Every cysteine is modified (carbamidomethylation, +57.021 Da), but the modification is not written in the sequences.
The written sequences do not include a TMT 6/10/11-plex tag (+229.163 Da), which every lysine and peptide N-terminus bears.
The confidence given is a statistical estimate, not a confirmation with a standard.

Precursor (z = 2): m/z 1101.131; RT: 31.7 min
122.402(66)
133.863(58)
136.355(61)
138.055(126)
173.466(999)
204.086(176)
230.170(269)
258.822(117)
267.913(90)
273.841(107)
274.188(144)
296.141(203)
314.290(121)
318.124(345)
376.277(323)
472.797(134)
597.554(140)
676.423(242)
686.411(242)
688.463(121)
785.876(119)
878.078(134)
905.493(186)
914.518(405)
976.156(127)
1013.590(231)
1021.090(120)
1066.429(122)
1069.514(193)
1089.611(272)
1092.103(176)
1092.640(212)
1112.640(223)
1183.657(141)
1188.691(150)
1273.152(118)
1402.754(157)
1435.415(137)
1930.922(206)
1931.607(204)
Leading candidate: QNTLLDVVAINDSGGVK
Probability: 0.99
Molecular formula: C90[13C]8H167N23[15N]2O31
Monoisotopic mass: 2200.2469 Da
Backbone bonds with an ion: 8 of 16
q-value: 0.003
From protein: Glyceraldehyde-3-phosphate dehydrogenase A, chloroplastic (GAPA, P50362)
Location: 60-76
Stretches of unproven order: Q1-L4, A9-I10, N11-D12, S13-V16
Annotation: 230.170 whole tag; 376.277 y1; 676.423 y5; 686.411 b4; 905.493 y7; 914.518 b6; 1013.590 b7; 1089.611 y9; 1112.640 b8; 1188.691 y10; 1402.754 y12

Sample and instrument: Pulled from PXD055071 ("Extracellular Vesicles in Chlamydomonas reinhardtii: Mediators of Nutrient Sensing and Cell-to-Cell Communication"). organism=Chlamydomonas reinhardtii. Conditions of this sample: material: extracellular vesicles from culture medium. The peptides come from proteins digested with trypsin. MS instrument: Orbitrap Fusion | fragmentation: HCD.